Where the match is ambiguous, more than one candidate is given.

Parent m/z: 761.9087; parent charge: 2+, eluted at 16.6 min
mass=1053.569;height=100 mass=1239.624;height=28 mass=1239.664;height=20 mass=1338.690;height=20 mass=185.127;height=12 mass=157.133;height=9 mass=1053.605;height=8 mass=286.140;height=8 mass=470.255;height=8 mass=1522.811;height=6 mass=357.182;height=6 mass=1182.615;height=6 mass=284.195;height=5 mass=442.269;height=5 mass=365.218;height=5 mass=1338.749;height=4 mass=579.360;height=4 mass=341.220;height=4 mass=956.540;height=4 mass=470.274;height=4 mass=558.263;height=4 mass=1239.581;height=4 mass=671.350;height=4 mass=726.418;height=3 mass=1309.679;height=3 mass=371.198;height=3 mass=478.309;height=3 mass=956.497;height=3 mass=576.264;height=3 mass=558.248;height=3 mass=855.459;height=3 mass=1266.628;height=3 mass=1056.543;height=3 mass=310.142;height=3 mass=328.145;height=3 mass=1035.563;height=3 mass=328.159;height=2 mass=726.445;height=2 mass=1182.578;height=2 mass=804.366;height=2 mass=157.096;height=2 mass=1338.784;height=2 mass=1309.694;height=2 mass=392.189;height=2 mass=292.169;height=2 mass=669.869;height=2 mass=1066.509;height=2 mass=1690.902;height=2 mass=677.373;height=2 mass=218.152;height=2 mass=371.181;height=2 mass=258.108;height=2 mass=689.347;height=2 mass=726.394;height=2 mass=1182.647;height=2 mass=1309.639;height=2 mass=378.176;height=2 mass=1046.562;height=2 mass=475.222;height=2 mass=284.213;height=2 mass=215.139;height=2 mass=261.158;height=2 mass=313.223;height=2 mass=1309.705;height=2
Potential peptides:
- AIVGEPTEFTIFAK | 99%
PTMs: none
Calculated mass: 1521.8079 Da
Mass error: -3.3 ppm
Explained intensity: 68%
Bonds covered: 12 of 13
Neutral mass: 1521.803 Da
Stretches of unproven order: A13-K14
Assignments:
mass=1053.569;height=100 [y9] mass=1239.624;height=28 [y11] mass=1239.664;height=20 [?] mass=1338.690;height=20 [y12] mass=185.127;height=12 [b2] mass=157.133;height=9 [a2] mass=1053.605;height=8 [?] mass=286.140;height=8 [internal VGE] mass=470.255;height=8 [b5] mass=1522.811;height=6 [p] mass=357.182;height=6 [?] mass=1182.615;height=6 [y10] mass=284.195;height=5 [b3] mass=442.269;height=5 [a5] mass=365.218;height=5 [y3] mass=1338.749;height=4 [?] mass=579.360;height=4 [y5] mass=341.220;height=4 [b4] mass=956.540;height=4 [?] mass=470.274;height=4 [?] mass=558.263;height=4 [?] mass=1239.581;height=4 [?] mass=671.350;height=4 [?] mass=726.418;height=3 [y6] mass=1309.679;height=3 [?] mass=371.198;height=3 [?] mass=478.309;height=3 [y4] mass=956.497;height=3 [y8] mass=576.264;height=3 [internal PTEFT] mass=558.248;height=3 [?] mass=855.459;height=3 [y7] mass=1266.628;height=3 [?] mass=1056.543;height=3 [?] mass=310.142;height=3 [?] mass=328.145;height=3 [?] mass=1035.563;height=3 [y9-H2O] mass=328.159;height=2 [?] mass=726.445;height=2 [?] mass=1182.578;height=2 [?] mass=804.366;height=2 [?] mass=157.096;height=2 [internal VG] mass=1338.784;height=2 [?] mass=1309.694;height=2 [?] mass=392.189;height=2 [?] mass=292.169;height=2 [?] mass=669.869;height=2 [?] mass=1066.509;height=2 [?] mass=1690.902;height=2 [?] mass=677.373;height=2 [?] mass=218.152;height=2 [y2] mass=371.181;height=2 [?] mass=258.108;height=2 [?] mass=689.347;height=2 [internal PTEFTI] mass=726.394;height=2 [y13(2+)] mass=1182.647;height=2 [?] mass=1309.639;height=2 [?] mass=378.176;height=2 [?] mass=1046.562;height=2 [?] mass=475.222;height=2 [internal PTEF] mass=284.213;height=2 [?] mass=215.139;height=2 [internal TI] mass=261.158;height=2 [internal IF] mass=313.223;height=2 [a4] mass=1309.705;height=2 [?]

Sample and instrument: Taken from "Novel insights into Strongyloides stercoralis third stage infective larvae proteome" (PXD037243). The sample derives from Strongyloides stercoralis. The study characterises the proteome of Strongyloides stercoralis infective third-stage larvae (iL3) cultured from the stool of an infected person. Identified proteins were annotated by GO and InterPro terms and screened for low homology and predicted B-cell epitopes to propose serodiagnostic candidates. There is no comparison between conditions. The sample: material: infective third-stage larvae (iL3); time: 3 days agar plate culture; extract: RapiGest SF in TEAB lysate, tryptic digest. The sample was digested using trypsin. Instrument for these spectra: TripleTOF 5600.